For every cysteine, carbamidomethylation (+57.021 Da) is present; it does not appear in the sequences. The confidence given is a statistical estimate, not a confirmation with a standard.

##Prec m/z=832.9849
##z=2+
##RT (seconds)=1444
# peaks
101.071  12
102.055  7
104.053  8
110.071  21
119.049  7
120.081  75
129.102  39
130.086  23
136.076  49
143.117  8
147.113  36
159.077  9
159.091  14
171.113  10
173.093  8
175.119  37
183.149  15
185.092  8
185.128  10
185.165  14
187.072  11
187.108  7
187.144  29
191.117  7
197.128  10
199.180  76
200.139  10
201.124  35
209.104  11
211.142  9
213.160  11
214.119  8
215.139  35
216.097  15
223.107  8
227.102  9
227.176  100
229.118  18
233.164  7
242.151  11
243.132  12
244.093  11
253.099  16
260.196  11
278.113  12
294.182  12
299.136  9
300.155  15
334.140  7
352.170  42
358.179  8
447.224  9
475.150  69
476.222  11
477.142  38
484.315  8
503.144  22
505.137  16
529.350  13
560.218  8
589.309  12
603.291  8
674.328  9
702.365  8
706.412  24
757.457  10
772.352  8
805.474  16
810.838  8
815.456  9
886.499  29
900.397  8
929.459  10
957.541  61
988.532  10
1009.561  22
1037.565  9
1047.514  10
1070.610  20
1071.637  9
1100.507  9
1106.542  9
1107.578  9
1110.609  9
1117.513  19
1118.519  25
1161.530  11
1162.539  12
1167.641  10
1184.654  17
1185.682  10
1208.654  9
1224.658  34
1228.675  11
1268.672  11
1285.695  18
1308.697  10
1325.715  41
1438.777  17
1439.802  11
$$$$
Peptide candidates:
1) ILITGGTGFVGFELIK 99%
Modifications: none
Mass error: +0.2 ppm
Backbone bonds with an ion: 10 of 15
Peak assignments: 227.176 b2, 199.180 a2, 120.081 Imm-F, 1325.715 y13, 129.102 y1-H2O, 147.113 y1, 1224.658 y12, 706.412 y6, 130.086 y1-NH3, 1009.561 y9, 1438.777 y14, 805.474 y7, 216.097 TGG internal, 260.196 y2, 1167.641 y11, 1308.697 y13-NH3, 447.224 GFEL internal, 1110.609 y10, 484.315 y4-H2O, 102.055 Imm-E, 334.140 GFE internal

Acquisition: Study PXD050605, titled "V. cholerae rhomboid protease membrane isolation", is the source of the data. Taxon: Vibrio cholerae O1 biovar El Tor str. N16961. Sample details: strain: N16961; material: membrane fraction; fraction: gel band 10. The proteins were cleaved with trypsin. The mass spectrometer was Orbitrap Fusion Lumos.